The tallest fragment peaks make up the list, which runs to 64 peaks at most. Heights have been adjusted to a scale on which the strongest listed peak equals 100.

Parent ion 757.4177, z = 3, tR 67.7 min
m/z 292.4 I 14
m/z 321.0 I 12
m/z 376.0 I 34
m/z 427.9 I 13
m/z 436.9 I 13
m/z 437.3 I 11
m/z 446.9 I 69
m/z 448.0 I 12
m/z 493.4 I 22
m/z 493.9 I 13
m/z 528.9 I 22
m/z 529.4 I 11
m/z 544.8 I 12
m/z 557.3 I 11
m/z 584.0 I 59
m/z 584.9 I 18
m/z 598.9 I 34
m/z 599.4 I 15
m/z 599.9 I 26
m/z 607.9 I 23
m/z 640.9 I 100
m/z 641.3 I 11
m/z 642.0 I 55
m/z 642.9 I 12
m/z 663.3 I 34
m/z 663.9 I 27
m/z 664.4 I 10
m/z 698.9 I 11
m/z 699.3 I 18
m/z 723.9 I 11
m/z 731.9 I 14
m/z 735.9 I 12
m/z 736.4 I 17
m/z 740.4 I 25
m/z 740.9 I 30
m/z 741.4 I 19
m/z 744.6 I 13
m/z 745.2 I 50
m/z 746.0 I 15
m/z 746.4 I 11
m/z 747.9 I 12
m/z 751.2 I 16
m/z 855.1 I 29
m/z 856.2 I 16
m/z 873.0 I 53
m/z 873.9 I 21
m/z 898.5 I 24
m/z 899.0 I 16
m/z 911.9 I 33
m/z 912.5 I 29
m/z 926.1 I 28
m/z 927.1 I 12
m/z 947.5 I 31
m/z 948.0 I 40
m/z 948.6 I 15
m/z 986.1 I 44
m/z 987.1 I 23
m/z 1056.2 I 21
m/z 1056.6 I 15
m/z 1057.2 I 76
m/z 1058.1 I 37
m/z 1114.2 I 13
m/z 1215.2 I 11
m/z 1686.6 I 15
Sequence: [TMT6plex]-DQ[Deamidated]ASQLLAGTEATLGHAK[TMT6plex]
Confidence: 0.85
Alternatives: [TMT6plex]-DQASQ[Deamidated]LLAGTEATLGHAK[TMT6plex] (0.10)
Positional isomers that this scan does not fully resolve.
Modified residues: a TMT 6/10/11-plex tag on the N-terminus, deamidation on Q2 and a TMT 6/10/11-plex tag on K18 | Chemical formula: C92[13C]8H166N24[15N]2O33 | Calculated monoisotopic mass: 2269.2320 Da | Matched intensity: 63% | Protein: Laminin subunit alpha-5 (LAMA5, O15230) | Location: 2259-2276 | Precursor neutral mass: 2269.231 Da
Fragment ions for the first candidate:
| m/z | ion |
|---|---|
| 292.4 | y3++ |
| 321.0 | y4++ |
| 376.0 | y1+ |
| 436.9 | b6++ |
| 446.9 | y2+ |
| 448.0 | y2+ M+1 |
| 493.4 | b7++ |
| 528.9 | b8++ |
| 544.8 | b3+ |
| 557.3 | b9++ |
| 584.0 | y3+ |
| 584.9 | y3+ M+1 |
| 598.9 | b10-H2O++ |
| 607.9 | b10++ |
| 640.9 | y4+ |
| 663.3 | b11-H2O++ |
| 699.3 | y12++ or b12-H2O++ |
| 751.2 | precursor-H2O+++ |
| 855.1 | y6+ |
| 856.2 | y6+ M+1 |
| 873.0 | b6+ |
| 873.9 | b6+ M+1 |
| 898.5 | y16++ |
| 912.5 | b16++ |
| 926.1 | y7+ |
| 927.1 | y7+ M+1 |
| 948.0 | b17++ |
| 986.1 | b7+ |
| 987.1 | b7+ M+1 |
| 1057.2 | b8+ |
| 1058.1 | b8+ M+1 |
| 1114.2 | b9+ |
| 1215.2 | b10+ |
| 1686.6 | b15+ |

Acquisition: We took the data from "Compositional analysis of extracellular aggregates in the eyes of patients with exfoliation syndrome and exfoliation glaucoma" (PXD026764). The biological source of the sample is Homo sapiens. Sample conditions: material: lens capsule; fraction: 23% acetonitrile elution step. The peptides result from digestion with trypsin. Spectra were acquired by CID fragmentation; the instrument was Orbitrap Fusion. Expect fragment mass errors of up to 0.5 m/z.